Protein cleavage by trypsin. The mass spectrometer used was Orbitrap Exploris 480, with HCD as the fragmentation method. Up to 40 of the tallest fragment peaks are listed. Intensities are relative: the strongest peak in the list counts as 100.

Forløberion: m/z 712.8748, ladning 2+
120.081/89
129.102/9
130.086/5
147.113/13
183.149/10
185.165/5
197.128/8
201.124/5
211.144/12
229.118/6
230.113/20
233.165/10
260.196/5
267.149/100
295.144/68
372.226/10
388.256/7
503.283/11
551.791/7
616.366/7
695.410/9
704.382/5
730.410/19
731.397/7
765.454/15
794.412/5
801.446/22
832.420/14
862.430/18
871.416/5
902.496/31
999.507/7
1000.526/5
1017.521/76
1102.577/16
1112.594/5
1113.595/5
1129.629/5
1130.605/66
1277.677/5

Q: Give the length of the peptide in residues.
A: Number of residues: 12.

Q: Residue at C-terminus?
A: The residue is lysine (K).

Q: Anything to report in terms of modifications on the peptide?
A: No reportable modification.

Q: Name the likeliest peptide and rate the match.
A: FFIDTANLDQIK
Certainty: near certain
Close rivals: none

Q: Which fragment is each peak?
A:
  120.081 Imm-F
  129.102 y(1)-H2O
  130.086 y(1)-NH3
  147.113 y(1)
  201.124 int. ID-CO
  229.118 int. ID
  260.196 y(2)
  267.149 a(2)
  295.144 b(2)
  388.256 y(3)
  503.283 y(4)
  616.366 y(5)
  730.410 y(6)
  801.446 y(7)
  902.496 y(8)
  999.507 y(9)-H2O
  1017.521 y(9)
  1112.594 y(10)-H2O
  1113.595 y(10)-H2O isotope
  1130.605 y(10)
  1277.677 y(11)

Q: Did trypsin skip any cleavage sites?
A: Count: 0.

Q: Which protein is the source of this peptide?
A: Probable transaldolase (fsa, A0A414L840, Bacteroides intestinalis), residues 3 to 14.

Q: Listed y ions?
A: y1, y2, y3, y4, y5, y6, y7, y8, y9, y10 and y11.

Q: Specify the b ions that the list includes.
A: b2.